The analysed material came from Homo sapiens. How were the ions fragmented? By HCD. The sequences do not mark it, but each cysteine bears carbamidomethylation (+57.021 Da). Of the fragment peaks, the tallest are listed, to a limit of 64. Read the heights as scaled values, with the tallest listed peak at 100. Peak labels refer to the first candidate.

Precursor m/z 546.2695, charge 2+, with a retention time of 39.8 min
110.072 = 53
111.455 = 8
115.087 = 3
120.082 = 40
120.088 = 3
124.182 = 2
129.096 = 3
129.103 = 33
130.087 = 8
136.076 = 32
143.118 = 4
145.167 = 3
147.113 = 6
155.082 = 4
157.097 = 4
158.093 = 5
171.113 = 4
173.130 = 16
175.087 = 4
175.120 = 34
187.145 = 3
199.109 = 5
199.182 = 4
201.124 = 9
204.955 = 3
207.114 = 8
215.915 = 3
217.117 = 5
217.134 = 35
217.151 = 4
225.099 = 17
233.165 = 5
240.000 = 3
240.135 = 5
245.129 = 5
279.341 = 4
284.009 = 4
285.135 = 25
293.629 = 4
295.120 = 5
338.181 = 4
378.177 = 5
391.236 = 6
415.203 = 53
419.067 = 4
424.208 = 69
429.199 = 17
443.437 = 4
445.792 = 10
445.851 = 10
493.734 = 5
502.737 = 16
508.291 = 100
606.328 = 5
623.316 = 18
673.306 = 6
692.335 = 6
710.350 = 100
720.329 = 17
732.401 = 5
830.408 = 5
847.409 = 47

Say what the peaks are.
175.120 is y_1 | 338.181 is y_2 | 508.291 is y_4 | 623.316 is y_5 | 710.350 is y_6 | 847.409 is y_7 | 424.208 is y_7++ | 245.129 is b_2 | 158.093 is y_1-NH3 | 378.177 is y_3-NH3 | 692.335 is y_6-H2O | 415.203 is y_7-H2O++ | 217.134 is a_2 | 143.118 is int. LG-CO | 171.113 is int. LG | 225.099 is int. HS | 285.135 is int. FH | 110.072 is immonium H | 120.082 is immonium F | 136.076 is immonium Y

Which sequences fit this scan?
PFHSDLGYR 0.99

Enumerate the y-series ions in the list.
y1, y2, y4, y5, y6 and y7.